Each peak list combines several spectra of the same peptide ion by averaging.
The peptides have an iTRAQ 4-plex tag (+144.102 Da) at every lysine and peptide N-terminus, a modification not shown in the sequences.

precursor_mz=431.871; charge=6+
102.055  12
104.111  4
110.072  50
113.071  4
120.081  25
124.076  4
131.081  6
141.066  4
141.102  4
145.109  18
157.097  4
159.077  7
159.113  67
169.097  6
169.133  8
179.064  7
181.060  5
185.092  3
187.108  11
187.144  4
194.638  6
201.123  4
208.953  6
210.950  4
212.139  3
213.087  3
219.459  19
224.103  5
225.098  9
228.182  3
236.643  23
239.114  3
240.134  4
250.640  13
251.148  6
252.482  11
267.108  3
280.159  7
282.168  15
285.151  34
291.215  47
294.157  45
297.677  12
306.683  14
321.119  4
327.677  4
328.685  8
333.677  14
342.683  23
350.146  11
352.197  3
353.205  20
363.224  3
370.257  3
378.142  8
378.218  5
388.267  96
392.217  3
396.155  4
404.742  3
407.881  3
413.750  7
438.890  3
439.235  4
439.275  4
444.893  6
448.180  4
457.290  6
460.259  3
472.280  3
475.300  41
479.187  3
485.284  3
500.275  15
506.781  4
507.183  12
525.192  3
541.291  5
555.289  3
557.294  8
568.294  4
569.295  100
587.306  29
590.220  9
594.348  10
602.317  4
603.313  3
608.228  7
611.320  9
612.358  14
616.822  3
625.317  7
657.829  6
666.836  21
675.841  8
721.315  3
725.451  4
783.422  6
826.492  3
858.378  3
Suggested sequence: HAFSPVAS[+79.9663]VESAS[+79.9663]GETLHSPK (low); HAFSPVASVES[+79.9663]AS[+79.9663]GETLHSPK (very low); HAFSPVAS[+79.9663]VES[+79.9663]ASGETLHSPK (very low)
Taxon: Mus musculus
Peak assignments for the first candidate:
ion	m/z
b4-H2O	569.295
y2	388.267
Imm-H	110.072
y1	291.215
b4^2	294.157
y3	475.300
b4-H2O^2	285.151
b4	587.306
Imm-F	120.081
b5^2	342.683
b2	353.205
whole tag	145.109
b3	500.275
b1	282.168
y4^2	306.683
y4	612.358
b5-H2O^2	333.677
b3^2	250.640
y4-H2O^2	297.677
Imm-E	102.055
y4-H2O	594.348
int HS	225.098
int SA	159.077
y6^2	413.750
y3-H2O	457.290
y2^2	194.638
int LH	251.148
int SA-CO	131.081
b6	783.422
y9-H3PO4^2	541.291
int SP-CO	157.097
int SA-H2O	141.066
int TLHS	439.235
y8^2	506.781
int SP	185.092
y2-H2O	370.257
y6-H2O^2	404.742
a3	472.280
y6	826.492
b6^2	392.217
int TLH	352.197
y5^2	363.224

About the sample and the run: The material is from Mus musculus. For these spectra the fragmentation method was HCD.